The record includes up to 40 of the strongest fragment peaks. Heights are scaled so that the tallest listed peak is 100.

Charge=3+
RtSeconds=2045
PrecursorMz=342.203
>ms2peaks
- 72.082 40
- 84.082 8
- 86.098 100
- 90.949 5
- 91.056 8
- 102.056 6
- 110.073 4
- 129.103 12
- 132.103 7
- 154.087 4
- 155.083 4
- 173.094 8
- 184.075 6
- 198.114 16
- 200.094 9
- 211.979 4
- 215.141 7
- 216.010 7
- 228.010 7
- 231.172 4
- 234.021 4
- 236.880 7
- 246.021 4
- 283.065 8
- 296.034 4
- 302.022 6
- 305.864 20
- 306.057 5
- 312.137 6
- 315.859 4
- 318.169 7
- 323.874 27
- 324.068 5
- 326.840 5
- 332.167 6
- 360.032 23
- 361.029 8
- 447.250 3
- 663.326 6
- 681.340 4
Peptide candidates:
* IEATKNHVL, probability 55%
* TVWFFIVL, probability 5%
* other, probability 40%
More than one peptide fits the precursor and some of the fragments.
Precursor neutral mass: 1023.587 Da
Matched peaks (first sequence): 72.082 (V immonium), 84.082 (K-NH3 immonium), 86.098 (L/I immonium), 102.056 (E immonium), 110.073 (H immonium), 132.103 (y1), 215.141 (a2), 231.172 (y2), 447.250 (b8^2+)

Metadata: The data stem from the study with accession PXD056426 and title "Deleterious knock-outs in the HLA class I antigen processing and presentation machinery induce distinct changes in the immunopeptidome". Sample origin: Homo sapiens. Undigested sample; no protease applied. The fragmentation method was HCD, and the measurements were made on Q Exactive HF.